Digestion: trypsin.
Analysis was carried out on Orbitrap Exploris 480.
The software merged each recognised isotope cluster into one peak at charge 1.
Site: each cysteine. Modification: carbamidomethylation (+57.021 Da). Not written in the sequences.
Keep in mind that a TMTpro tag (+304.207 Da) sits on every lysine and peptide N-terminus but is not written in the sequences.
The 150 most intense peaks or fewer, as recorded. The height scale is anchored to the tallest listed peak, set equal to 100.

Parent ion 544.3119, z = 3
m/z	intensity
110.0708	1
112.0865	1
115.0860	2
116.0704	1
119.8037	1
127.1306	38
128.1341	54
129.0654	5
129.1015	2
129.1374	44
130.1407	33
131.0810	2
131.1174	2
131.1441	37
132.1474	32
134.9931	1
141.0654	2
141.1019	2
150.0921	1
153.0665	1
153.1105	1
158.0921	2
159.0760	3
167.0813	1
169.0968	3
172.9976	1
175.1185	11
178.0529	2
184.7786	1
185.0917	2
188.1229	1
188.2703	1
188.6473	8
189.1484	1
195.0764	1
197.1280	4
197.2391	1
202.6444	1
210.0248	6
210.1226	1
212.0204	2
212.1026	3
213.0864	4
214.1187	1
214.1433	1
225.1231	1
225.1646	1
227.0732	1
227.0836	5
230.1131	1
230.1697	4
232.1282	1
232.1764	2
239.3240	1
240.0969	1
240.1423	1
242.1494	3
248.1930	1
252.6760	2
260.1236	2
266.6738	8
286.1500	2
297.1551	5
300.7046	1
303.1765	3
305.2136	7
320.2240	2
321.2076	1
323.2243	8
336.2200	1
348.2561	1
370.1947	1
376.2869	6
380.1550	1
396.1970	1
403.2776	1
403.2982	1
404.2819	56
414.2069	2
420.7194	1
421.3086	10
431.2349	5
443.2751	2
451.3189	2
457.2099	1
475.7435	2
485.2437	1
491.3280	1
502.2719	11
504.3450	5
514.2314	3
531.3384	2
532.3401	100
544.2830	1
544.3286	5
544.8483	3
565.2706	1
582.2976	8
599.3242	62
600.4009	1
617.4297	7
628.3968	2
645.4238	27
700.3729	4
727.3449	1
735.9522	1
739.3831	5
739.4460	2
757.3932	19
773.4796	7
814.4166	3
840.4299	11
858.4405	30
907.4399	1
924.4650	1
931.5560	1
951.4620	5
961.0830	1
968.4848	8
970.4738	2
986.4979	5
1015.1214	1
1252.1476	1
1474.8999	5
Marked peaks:
175.1185: y1
303.1765: y2
431.2349: y3
502.2719: y4
599.3242: y5
700.3729: y6
757.3932: y7
858.4405: y8
986.4979: y9
404.2819: b1
532.3401: b2
645.4238: b3
773.4796: b4
931.5560: b6
158.0921: y1-17
286.1500: y2-17
414.2069: y3-17
485.2437: y4-17
582.2976: y5-17
739.3831: y7-18
370.1947: y7-18^2
840.4299: y8-18
420.7194: y8-18^2
968.4848: y9-18
628.3968: b3-17
376.2869: a1
504.3450: a2
617.4297: a3
131.0810: TG-28 internal
141.0654: TG-18 internal
141.1019: PA-28 internal
159.0760: TG internal
169.0968: PA internal
212.1026: QT-18 internal
230.1131: QT internal
242.1494: QI internal
260.1236: TGT internal
297.1551: PAQ internal
112.0865: Imm-R-17
305.2136: intact tag
127.1306: tag reporter
128.1341: tag reporter
129.1374: tag reporter
130.1407: tag reporter
131.1441: tag reporter
132.1474: tag reporter
ID: VQIQTGTPAQQR
Chance of being right: 99%
Calculated mass: 1629.9123 Da
Matched intensity: 81%
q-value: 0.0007
Observed mass: 1629.914 Da